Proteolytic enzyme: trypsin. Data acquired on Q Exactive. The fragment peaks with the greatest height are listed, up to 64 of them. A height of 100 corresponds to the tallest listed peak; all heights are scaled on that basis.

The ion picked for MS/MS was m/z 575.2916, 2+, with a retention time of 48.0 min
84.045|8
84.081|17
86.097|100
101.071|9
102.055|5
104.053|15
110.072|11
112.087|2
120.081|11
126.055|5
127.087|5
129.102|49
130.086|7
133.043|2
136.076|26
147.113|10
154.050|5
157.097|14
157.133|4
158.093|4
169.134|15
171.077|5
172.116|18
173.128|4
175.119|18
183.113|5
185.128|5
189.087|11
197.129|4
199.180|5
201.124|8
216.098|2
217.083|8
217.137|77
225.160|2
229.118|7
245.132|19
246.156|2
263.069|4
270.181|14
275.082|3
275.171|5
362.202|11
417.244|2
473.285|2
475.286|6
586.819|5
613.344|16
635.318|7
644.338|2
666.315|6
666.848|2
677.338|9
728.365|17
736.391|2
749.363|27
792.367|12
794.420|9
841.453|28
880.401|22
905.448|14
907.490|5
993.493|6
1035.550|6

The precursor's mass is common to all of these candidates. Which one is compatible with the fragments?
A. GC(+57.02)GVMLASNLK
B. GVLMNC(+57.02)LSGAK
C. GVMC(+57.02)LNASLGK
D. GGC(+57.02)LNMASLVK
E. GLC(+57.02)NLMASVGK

B, sequence GVLMNC(+57.02)LSGAK.

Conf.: almost certain, 99%
Peaks accounted for: immonium K-NH3 (84.081), immonium L/I (86.097), immonium M (104.053), a2 (129.102), y1-NH3 (130.086), immonium C(cam) (133.043), y1 (147.113), b2 (157.097), y2-NH3 (201.124), internal-SGA (216.098), b3 (270.181), y3 (275.171), y4 (362.202), y5 (475.286), y6 (635.318), y7 (749.363), y8 (880.401), y9 (993.493)